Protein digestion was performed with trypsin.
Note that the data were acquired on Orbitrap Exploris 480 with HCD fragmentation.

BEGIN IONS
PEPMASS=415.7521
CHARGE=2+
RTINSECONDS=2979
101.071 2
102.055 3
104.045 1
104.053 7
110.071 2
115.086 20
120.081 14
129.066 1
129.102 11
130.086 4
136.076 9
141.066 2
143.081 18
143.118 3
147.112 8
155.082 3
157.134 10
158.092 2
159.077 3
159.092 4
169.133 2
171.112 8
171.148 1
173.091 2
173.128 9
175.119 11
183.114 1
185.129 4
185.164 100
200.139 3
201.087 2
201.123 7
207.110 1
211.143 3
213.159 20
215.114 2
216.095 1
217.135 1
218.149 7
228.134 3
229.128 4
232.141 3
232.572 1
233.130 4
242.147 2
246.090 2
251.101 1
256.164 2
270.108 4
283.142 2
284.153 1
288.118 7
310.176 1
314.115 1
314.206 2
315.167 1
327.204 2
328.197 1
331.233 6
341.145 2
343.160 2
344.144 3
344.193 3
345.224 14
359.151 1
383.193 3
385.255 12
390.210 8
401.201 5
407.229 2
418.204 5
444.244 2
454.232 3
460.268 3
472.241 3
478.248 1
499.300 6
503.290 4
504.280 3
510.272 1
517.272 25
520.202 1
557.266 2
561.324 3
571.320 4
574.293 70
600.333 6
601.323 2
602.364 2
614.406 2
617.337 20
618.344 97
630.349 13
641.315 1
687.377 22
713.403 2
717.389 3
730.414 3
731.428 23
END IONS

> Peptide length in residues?
It has 8 residues.

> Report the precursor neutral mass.
By the relation M = (m/z − 1.00728) × 2, M is 829.490 Da.

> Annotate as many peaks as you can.
147.11  y1+ +K
218.15  y2+ +A
331.23  y3+ +L
561.32  y5+ +TE
618.34  y6+ +G
731.43  y7+ +I
213.16  b2+ +VI
129.10  y1-H2O+
130.09  y1-NH3+
200.14  y2-H2O+
201.12  y2-NH3+
314.21  y3-NH3+
600.33  y6-H2O+
601.32  y6-NH3+
185.16  a2+
270.11  internal GTE-H2O
288.12  internal GTE
401.20  internal IGTE
102.06  imm(E)

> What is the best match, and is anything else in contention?
VIGTELAK
Confidence in the match: 99%
Probably co-isolated: AALGGDLGR (2+), giving b2+ 143.08, y1+ 175.12, y2+ 232.14, b3+ 256.16, y3+ 345.22, y5+ 517.27, y6+ 574.29, y7+ 687.38